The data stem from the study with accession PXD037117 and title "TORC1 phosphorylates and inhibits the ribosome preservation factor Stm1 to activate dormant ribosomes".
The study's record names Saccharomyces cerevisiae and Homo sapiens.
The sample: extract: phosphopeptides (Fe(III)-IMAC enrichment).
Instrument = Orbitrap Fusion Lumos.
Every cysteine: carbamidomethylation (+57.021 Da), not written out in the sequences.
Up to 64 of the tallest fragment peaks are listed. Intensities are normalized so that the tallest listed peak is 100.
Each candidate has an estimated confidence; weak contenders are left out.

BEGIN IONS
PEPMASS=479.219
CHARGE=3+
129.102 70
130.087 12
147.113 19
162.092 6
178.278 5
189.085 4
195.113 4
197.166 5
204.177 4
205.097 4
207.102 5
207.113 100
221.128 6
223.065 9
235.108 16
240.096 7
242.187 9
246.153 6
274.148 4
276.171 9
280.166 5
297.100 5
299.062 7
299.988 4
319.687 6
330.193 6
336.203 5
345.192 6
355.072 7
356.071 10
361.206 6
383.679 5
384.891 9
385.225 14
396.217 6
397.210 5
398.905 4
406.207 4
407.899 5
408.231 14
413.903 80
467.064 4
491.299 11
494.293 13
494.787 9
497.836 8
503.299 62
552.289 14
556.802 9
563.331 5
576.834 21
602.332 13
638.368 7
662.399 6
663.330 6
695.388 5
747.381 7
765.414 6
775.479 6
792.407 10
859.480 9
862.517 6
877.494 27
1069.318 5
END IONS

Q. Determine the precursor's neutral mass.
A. 1434.635 Da. Working: subtract the proton mass 1.00728 from the m/z, then multiply by 3.

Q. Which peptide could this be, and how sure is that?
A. SFKLS[+79.9663]GFS[+79.9663]FKK
Reliability: confident, 98%
Other candidates: nothing close

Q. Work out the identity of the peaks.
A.
129.102 y1-H2O
130.087 y1-NH3
147.113 y1
207.113 a2
235.108 b2
246.153 y4-H3PO4^2
319.687 y5-H3PO4^2
345.192 b3-H2O
491.299 y4-H3PO4
552.289 y9-H3PO4^2
602.332 b6-H3PO4
638.368 y5-H3PO4
695.388 y6-H3PO4

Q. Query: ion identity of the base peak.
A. The ion at m/z 207.113 is a2, corresponding to the first 2 residues (SF), charge 1+, minus CO.

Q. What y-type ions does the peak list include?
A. y1.